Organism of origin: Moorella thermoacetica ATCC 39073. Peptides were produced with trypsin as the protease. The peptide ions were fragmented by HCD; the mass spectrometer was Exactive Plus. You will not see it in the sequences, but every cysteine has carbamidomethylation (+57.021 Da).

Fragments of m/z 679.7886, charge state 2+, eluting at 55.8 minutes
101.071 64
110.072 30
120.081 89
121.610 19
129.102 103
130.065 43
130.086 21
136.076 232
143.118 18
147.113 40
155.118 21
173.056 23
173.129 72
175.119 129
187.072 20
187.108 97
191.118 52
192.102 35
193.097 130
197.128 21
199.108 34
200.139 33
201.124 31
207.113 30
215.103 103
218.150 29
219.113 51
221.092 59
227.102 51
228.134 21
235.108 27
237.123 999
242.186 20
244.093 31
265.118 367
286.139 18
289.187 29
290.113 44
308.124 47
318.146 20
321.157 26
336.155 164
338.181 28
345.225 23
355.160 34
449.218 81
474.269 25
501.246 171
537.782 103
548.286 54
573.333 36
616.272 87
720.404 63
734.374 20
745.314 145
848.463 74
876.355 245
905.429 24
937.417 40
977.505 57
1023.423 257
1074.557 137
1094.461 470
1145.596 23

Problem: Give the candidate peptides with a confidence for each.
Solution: TYAFMEDYYR
Assignment confidence: secure, 99%

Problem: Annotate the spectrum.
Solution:
- a2+, 237.123
- y8+, 1094.461
- b2+, 265.118
- y7+, 1023.423
- y6+, 876.355
- Y immonium, 136.076
- y3+, 501.246
- b3+, 336.155
- y5+, 745.314
- y1+, 175.119
- F immonium, 120.081
- y4+, 616.272
- int(AF-CO), 191.118
- int(AF), 219.113
- int(YA-CO), 207.113
- y2+, 338.181
- int(YA), 235.108
- y2-NH3+, 321.157
- b3-H2O+, 318.146

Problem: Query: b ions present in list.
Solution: b2 and b3.

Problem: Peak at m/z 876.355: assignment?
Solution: m/z 876.355 corresponds to y6+, i.e. the last 6 residues (MEDYYR), charge 1+.

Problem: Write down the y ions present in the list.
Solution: y1, y2, y3, y4, y5, y6, y7 and y8.